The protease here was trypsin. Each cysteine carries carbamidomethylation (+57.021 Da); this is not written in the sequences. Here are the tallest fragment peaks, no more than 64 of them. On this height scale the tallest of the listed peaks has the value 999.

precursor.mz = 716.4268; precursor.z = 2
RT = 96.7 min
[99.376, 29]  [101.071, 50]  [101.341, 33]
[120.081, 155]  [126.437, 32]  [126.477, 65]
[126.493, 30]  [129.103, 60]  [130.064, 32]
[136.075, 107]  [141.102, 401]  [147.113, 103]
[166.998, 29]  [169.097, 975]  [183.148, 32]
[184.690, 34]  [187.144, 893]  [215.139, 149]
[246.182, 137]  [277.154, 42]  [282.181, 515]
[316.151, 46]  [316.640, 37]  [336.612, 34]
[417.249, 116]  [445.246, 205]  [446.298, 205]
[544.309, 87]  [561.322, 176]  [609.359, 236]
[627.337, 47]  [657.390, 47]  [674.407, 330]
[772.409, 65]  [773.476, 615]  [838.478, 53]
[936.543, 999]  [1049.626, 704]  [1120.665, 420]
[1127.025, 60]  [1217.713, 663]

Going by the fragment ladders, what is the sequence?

Neutral precursor mass: 1430.839 Da, from m/z 716.4268 at charge 2+.

y-ion series, C-terminus onward, starting at 19.018 (water plus a proton):
y1 147.113: +128.095 = K
y2 246.182: +99.069 = V
y4 446.298: +200.116 = a gap that fits L/I + S, or T + V (order open)
y5 561.322: +115.024 = D
y6 674.407: +113.085 = L/I
y7 773.476: +99.069 = V
y8 936.543: +163.067 = Y
y9 1049.626: +113.083 = L/I
y10 1120.665: +71.039 = A
y11 1217.713: +97.048 = P
Last y ion to whole peptide (MH+): 214.13 = a gap that fits L/I + T (order open)

Sequence with mass gaps: {214.13}PALYVLD{200.116}VK. L = Leu or Ile.

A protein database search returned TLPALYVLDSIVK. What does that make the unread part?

214.13 = TL (calculated 214.132)
200.116 = SI (calculated 200.116)
The peptide's calculated mass is 1430.838 Da.

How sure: almost certain
Marked peaks: y1-H2O+ 129.103; immonium Y 136.075; internal PA-CO 141.102; y1+ 147.113; internal PA 169.097; a2+ 187.144; b2+ 215.139; y2+ 246.182; internal LY 277.154; internal LPA 282.181; internal LDS 316.151; internal PALY 445.246; y4+ 446.298; internal PALYV 544.309; y5+ 561.322; y11++ 609.359; y6-NH3+ 657.390; y6+ 674.407; y7+ 773.476; y8+ 936.543; y9+ 1049.626; y10+ 1120.665; y11+ 1217.713